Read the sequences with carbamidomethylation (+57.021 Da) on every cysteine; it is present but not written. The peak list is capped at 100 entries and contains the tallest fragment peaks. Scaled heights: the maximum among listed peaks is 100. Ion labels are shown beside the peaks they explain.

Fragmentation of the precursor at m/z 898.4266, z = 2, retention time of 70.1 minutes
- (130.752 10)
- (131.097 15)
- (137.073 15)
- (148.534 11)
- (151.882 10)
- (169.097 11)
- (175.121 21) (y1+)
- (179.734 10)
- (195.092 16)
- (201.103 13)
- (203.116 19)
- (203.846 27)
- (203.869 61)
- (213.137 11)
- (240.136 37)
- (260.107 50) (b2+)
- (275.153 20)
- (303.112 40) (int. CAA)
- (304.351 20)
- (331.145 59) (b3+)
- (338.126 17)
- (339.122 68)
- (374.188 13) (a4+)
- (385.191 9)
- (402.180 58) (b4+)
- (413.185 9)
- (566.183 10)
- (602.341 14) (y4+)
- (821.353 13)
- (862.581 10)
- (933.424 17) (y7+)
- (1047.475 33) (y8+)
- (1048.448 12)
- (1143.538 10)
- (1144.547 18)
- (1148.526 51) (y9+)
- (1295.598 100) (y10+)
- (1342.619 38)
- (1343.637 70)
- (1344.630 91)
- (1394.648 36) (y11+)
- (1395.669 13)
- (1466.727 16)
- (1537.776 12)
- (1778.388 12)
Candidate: VCAAVFTNSEDLWQR 99%
Mods: only the fixed ones | Molecular formula: C78H118N22O25S | Theoretical neutral mass: 1794.8359 Da | Matched intensity: 40% | Precursor neutral mass: 1794.839 Da

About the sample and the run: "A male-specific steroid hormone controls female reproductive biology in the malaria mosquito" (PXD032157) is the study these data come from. Source organism: Anopheles gambiae str. PEST. Sample conditions: material: female atrium (lower reproductive tract); treatment: mated to unlabelled male; time: 24 hours post-mating; extract: pellet (insoluble fraction). The proteins underwent trypsin digestion. Spectra were recorded on Q Exactive HF using HCD fragmentation.